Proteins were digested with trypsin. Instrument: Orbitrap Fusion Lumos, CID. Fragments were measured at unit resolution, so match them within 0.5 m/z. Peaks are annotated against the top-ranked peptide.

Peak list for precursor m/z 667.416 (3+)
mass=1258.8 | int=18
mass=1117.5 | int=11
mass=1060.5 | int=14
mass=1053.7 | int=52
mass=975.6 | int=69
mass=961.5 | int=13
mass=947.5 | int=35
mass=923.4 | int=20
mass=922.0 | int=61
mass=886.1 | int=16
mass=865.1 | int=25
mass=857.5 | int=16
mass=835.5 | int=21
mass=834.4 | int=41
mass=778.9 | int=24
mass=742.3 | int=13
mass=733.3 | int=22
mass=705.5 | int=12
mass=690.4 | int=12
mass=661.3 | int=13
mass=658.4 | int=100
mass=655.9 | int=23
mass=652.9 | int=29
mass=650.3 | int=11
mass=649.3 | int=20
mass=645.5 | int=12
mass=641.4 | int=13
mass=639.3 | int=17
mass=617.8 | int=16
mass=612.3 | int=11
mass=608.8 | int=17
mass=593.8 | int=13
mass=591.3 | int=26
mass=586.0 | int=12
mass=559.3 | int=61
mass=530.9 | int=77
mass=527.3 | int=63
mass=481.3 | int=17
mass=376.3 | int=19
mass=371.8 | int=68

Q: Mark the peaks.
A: y4(2+) = 371.8, y5 = 857.5, y7 = 1053.7, y7(2+) = 527.3, y10(2+) = 655.9, y11(2+) = 705.5, y12(2+) = 778.9, b3 = 591.3, b4 = 690.4, b6 = 834.4, b7 = 947.5, b10 = 1258.8, b12(2+) = 865.1, y9(2+) or y3-17 = 612.3, precursor-18(3+) = 661.3

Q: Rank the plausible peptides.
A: [+229.1629]-TLFVSGLPVDIK[+229.1629]PR - 0.99